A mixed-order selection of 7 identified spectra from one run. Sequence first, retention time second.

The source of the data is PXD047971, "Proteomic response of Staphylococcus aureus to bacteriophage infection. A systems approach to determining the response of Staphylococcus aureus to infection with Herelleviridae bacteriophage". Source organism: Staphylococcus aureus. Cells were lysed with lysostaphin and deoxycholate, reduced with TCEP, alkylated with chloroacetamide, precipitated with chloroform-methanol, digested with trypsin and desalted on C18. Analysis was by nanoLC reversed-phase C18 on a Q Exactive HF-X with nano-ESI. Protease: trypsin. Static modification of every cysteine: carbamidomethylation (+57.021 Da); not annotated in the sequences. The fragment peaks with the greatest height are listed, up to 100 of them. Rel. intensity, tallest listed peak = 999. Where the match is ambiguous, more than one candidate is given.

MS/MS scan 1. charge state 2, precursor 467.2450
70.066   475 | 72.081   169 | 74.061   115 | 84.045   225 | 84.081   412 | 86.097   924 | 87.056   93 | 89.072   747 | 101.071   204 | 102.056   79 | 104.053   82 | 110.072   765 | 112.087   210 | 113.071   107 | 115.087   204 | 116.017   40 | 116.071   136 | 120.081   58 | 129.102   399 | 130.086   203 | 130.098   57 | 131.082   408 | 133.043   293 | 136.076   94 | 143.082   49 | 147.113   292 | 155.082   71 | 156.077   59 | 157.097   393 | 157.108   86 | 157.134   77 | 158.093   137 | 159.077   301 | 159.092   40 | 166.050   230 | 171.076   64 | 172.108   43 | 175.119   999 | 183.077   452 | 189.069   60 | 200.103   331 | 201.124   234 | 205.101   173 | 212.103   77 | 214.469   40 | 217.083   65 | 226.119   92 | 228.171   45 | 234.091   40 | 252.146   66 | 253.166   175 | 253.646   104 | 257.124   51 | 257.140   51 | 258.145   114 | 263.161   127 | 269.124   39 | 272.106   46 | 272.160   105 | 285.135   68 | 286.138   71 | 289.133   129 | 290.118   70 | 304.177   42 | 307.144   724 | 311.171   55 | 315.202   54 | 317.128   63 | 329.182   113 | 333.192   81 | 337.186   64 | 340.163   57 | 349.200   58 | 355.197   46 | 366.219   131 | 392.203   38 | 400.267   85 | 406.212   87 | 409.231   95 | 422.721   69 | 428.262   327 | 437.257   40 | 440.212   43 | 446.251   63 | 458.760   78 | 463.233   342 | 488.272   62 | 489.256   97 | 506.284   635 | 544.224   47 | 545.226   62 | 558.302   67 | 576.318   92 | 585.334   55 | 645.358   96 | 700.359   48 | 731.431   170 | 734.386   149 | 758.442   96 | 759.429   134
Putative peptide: AQGTIGVCK
ID confidence: 99%
Other possibilities: none found
Ion assignments: 72.081 immonium V | 74.061 immonium T | 84.045 immonium Q-NH3 | 84.081 immonium K-NH3 | 86.097 immonium L/I | 101.071 immonium Q | 129.102 y1-H2O | 130.086 y1-NH3 | 133.043 immonium C(cam) | 147.113 y1 | 172.108 a2 | 183.077 b2-NH3 | 200.103 b2 | 257.124 b3 | 272.160 GTI internal | 289.133 y2-H2O | 290.118 y2-NH3 | 307.144 y2 | 317.128 GVC internal | 329.182 GTIG internal | 340.163 b4-H2O | 406.212 y3 | 422.721 y8-H2O++ | 463.233 y4 | 576.318 y5 | 734.386 y7
Eluted at 38.2 min

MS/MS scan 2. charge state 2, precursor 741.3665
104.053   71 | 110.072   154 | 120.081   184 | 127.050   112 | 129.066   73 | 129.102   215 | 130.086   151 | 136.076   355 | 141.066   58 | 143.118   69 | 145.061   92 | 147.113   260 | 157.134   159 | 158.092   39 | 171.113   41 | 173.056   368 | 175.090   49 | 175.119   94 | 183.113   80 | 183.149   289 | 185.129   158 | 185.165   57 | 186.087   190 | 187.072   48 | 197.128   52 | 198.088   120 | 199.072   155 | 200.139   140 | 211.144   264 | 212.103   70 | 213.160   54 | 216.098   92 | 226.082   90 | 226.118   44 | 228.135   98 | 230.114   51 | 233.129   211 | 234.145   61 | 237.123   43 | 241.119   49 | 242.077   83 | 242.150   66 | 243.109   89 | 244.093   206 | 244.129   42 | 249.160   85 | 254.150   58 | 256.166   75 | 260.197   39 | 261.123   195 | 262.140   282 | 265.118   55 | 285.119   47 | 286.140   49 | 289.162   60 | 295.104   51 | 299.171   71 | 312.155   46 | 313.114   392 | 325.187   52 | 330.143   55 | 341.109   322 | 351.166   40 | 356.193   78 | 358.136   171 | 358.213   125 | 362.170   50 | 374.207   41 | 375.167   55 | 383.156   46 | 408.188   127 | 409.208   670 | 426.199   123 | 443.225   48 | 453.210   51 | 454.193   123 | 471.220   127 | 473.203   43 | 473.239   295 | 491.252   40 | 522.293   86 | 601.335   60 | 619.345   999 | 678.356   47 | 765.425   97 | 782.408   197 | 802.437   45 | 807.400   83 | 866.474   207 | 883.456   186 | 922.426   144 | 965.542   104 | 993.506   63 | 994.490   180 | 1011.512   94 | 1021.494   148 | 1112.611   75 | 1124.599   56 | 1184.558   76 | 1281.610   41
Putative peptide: N(+0.98)GANLQTYPIFDK
ID confidence: 98%
Other possibilities: none found
Ion assignments: 120.081 immonium F | 129.066 GA internal | 129.102 y1-H2O | 130.086 y1-NH3 | 136.076 immonium Y | 145.061 a2 | 147.113 y1 | 158.092 AN-CO internal | 173.056 b2 | 183.149 PI-CO internal | 186.087 AN internal | 200.139 NL-CO internal | 211.144 PI internal | 212.103 QT-H2O internal | 216.098 a3 | 226.082 b3-H2O | 228.135 NL internal | 230.114 QT internal | 233.129 YP-CO internal | 237.123 TY-CO internal | 242.150 LQ internal | 243.109 GAN internal | 244.093 b3 | 244.129 y2-H2O | 261.123 YP internal | 262.140 y2 | 265.118 TY internal | 299.171 ANL internal | 330.143 a4 | 341.109 b4-NH3 | 356.193 NLQ internal | 358.136 b4 | 358.213 PIF internal | 362.170 TYP internal | 374.207 YPI internal | 409.208 y3 | 443.225 a5 | 453.210 b5-H2O | 454.193 b5-NH3 | 471.220 b5 | 473.239 PIFD internal | 522.293 y4 | 601.335 y5-H2O | 619.345 y5 | 782.408 y6 | 883.456 y7 | 993.506 y8-H2O | 994.490 y8-NH3 | 1011.512 y8 | 1124.599 y9
Eluted at 84.1 min

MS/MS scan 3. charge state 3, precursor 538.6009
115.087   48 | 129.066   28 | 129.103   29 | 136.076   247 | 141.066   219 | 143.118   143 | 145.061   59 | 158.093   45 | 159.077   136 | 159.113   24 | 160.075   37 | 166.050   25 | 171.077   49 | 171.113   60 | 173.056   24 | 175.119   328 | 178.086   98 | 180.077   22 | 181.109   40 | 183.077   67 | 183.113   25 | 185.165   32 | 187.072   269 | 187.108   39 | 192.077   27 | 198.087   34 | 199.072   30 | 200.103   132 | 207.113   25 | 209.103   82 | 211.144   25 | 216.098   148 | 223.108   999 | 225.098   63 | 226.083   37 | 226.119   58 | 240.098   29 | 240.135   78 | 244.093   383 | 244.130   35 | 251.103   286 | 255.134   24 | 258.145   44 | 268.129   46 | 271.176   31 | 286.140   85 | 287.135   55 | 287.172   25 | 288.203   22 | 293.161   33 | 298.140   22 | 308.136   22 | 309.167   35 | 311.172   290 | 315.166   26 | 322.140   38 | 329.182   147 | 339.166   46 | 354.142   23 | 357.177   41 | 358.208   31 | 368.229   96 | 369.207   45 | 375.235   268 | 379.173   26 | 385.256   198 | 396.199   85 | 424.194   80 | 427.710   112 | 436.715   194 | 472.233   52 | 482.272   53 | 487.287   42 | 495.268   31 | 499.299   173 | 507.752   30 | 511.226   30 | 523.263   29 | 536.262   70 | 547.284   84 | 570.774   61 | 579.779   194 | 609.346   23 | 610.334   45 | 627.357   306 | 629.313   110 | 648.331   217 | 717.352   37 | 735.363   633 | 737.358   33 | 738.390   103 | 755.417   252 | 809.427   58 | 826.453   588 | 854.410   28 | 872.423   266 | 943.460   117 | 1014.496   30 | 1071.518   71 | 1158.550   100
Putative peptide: ADGLVSGAAHSTGDTVR
ID confidence: 99%
Other possibilities: none found
Ion assignments: 158.093 y1-NH3 | 159.077 a2 | 175.119 y1 | 187.072 b2 | 200.103 GAA internal | 216.098 a3 | 226.083 b3-H2O | 226.119 VSG-H2O internal | 244.093 b3 | 244.130 VSG internal | 286.140 DGL internal | 287.135 SGAA internal | 315.166 VSGA internal | 329.182 a4 | 339.166 b4-H2O | 357.177 b4 | 358.208 y3-NH3 | 375.235 y3 | 427.710 y8-H2O++ | 436.715 y8++ | 472.233 y9++ | 507.752 y10++ | 536.262 y11++ | 547.284 y5 | 570.774 y12-H2O++ | 579.779 y12++ | 629.313 y13++ | 648.331 y6 | 717.352 y7-H2O | 735.363 y7 | 854.410 y8-H2O | 872.423 y8 | 943.460 y9 | 1014.496 y10 | 1071.518 y11 | 1158.550 y12
Eluted at 46.0 min

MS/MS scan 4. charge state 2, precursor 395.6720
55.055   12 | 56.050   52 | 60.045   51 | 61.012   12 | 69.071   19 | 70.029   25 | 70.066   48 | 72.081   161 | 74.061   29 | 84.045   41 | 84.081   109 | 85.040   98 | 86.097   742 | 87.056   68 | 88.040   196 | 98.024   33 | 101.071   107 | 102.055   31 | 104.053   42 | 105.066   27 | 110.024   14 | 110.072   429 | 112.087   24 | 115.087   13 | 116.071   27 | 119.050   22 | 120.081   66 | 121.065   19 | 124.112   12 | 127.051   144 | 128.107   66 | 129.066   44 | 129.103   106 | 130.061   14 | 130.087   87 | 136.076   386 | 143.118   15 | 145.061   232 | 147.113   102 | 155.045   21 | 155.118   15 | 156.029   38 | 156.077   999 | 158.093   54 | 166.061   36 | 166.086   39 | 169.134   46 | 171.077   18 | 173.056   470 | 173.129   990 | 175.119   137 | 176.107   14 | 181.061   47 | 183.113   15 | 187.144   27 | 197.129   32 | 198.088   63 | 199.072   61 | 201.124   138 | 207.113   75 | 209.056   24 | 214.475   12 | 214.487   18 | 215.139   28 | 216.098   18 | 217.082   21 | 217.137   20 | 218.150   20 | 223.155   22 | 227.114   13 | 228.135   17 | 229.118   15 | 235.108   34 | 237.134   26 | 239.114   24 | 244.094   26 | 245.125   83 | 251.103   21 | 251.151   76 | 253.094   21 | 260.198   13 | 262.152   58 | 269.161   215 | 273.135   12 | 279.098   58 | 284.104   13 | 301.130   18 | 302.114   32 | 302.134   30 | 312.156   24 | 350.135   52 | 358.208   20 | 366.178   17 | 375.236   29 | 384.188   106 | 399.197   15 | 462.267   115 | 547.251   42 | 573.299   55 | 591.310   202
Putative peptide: DGAYDIH
ID confidence: 90%
Other possibilities: none found
Ion assignments: 86.097 immonium L/I | 88.040 a1 | 101.071 GA-CO internal | 110.072 immonium H | 129.066 GA internal | 136.076 immonium Y | 145.061 a2 | 155.045 b2-H2O | 156.077 y1 | 173.056 b2 | 201.124 DI-CO internal | 207.113 AY-CO internal | 216.098 a3 | 229.118 DI internal | 235.108 AY internal | 244.094 b3 | 251.103 YD-CO internal | 251.151 y2-H2O | 269.161 y2 | 279.098 YD internal | 350.135 AYD internal | 366.178 y3-H2O | 384.188 y3 | 547.251 y4
Eluted at 43.4 min

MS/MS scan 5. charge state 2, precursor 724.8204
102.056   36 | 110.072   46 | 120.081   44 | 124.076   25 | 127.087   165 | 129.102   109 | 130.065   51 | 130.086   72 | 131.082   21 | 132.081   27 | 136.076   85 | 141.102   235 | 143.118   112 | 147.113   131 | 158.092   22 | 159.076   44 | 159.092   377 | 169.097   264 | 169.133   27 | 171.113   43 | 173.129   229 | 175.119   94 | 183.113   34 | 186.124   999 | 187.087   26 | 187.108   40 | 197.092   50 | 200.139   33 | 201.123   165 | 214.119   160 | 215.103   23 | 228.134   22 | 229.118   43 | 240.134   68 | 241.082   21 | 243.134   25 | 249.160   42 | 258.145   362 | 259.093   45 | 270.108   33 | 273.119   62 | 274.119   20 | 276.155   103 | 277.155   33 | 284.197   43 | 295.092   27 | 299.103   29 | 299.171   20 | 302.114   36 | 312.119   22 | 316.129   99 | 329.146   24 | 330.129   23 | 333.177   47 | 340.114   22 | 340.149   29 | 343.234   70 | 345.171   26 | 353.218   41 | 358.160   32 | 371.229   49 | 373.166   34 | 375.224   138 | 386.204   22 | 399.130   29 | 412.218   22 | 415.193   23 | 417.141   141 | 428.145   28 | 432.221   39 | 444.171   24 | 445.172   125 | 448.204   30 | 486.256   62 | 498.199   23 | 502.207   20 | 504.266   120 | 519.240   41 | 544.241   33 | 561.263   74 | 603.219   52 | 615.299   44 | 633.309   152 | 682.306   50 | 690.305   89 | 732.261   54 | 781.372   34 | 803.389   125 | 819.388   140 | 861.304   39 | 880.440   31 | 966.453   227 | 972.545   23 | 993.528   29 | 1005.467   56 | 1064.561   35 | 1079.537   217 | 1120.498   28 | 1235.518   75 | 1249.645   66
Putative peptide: NVDDWWEEVEK
ID confidence: 99%
Other possibilities: none found
Ion assignments: 102.056 immonium E | 129.102 y1-H2O | 130.086 y1-NH3 | 147.113 y1 | 159.092 immonium W | 186.124 a2 | 197.092 b2-NH3 | 214.119 b2 | 258.145 y2-H2O | 276.155 y2 | 312.119 b3-NH3 | 329.146 b3 | 330.129 VDD internal | 340.149 EEV-H2O internal | 358.160 EEV internal | 375.224 y3 | 417.141 DDW internal | 444.171 b4 | 445.172 WEE internal | 486.256 y4-H2O | 502.207 WWE internal | 504.266 y4 | 544.241 WEEV internal | 603.219 DDWW internal | 615.299 y5-H2O | 633.309 y5 | 819.388 y6 | 1005.467 y7 | 1120.498 y8 | 1235.518 y9
Eluted at 87.8 min

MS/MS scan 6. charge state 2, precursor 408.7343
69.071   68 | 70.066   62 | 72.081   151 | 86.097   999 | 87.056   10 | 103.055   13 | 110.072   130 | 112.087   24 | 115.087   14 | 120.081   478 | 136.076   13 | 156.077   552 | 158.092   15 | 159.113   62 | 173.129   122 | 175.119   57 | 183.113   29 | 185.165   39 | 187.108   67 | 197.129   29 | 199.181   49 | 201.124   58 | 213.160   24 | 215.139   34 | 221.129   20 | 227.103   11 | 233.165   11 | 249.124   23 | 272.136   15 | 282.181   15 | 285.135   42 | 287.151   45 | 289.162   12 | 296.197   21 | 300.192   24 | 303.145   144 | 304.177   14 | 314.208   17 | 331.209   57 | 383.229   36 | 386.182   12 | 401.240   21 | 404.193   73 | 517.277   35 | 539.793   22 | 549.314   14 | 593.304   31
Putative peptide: ISVITFH
ID confidence: 95%
Other possibilities: none found
Ion assignments: 72.081 immonium V | 86.097 immonium L/I | 110.072 immonium H | 120.081 immonium F | 156.077 y1 | 159.113 SV-CO internal | 173.129 a2 | 183.113 b2-H2O | 185.165 VI-CO internal | 187.108 SV internal | 197.129 IT-H2O internal | 201.124 b2 | 213.160 VI internal | 215.139 IT internal | 221.129 TF-CO internal | 249.124 TF internal | 282.181 b3-H2O | 285.135 y2-H2O | 296.197 VIT-H2O internal | 300.192 b3 | 303.145 y2 | 314.208 VIT internal | 386.182 y3-H2O | 401.240 SVIT internal | 404.193 y3 | 517.277 y4
Eluted at 72.1 min

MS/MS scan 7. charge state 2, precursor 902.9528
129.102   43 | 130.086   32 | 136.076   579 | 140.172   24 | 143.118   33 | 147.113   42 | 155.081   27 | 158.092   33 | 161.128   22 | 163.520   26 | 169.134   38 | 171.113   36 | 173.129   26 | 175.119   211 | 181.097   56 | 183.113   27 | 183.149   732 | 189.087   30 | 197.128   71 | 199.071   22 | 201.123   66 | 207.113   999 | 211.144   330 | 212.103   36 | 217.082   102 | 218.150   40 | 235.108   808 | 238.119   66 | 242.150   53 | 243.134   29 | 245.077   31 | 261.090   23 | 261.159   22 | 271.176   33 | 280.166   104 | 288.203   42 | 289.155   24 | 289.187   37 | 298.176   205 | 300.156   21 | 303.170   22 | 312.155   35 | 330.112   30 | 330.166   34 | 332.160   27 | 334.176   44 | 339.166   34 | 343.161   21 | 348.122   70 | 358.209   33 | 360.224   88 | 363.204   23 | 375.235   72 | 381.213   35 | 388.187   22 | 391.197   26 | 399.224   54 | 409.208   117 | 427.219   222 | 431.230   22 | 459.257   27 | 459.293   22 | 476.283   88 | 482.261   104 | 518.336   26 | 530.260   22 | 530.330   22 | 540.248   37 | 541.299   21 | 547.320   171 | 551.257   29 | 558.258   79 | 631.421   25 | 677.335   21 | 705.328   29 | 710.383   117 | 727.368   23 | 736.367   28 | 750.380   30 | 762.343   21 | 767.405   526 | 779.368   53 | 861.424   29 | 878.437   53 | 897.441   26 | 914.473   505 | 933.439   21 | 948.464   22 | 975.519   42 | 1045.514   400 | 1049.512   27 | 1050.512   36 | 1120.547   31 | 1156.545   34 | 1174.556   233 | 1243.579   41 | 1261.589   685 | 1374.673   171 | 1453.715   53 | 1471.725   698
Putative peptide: AYVPLSEMFGYATSLR
ID confidence: 99%
Other possibilities: none found
Ion assignments: 136.076 immonium Y | 158.092 y1-NH3 | 169.134 VP-CO internal | 173.129 LS-CO internal | 175.119 y1 | 183.113 LS-H2O internal | 183.149 PL-CO internal | 189.087 TS internal | 197.128 VP internal | 199.071 SE-H2O internal | 201.123 LS internal | 207.113 a2 | 211.144 PL internal | 217.082 SE internal | 235.108 b2 | 261.090 EM internal | 271.176 y2-NH3 | 280.166 PLS-H2O internal | 288.203 y2 | 298.176 PLS internal | 312.155 LSE-H2O internal | 330.112 SEM-H2O internal | 330.166 LSE internal | 334.176 b3 | 348.122 SEM internal | 358.209 y3-NH3 | 375.235 y3 | 427.219 PLSE internal | 431.230 b4 | 459.257 y4-NH3 | 476.283 y4 | 547.320 y5 | 558.258 PLSEM internal | 705.328 PLSEMF internal | 710.383 y6 | 727.368 y13-H2O++ | 736.367 y13++ | 750.380 y7-NH3 | 767.405 y7 | 897.441 y8-NH3 | 914.473 y8 | 1045.514 y9 | 1156.545 y10-H2O | 1174.556 y10 | 1243.579 y11-H2O | 1261.589 y11 | 1374.673 y12 | 1453.715 y13-H2O | 1471.725 y13
Eluted at 109.0 min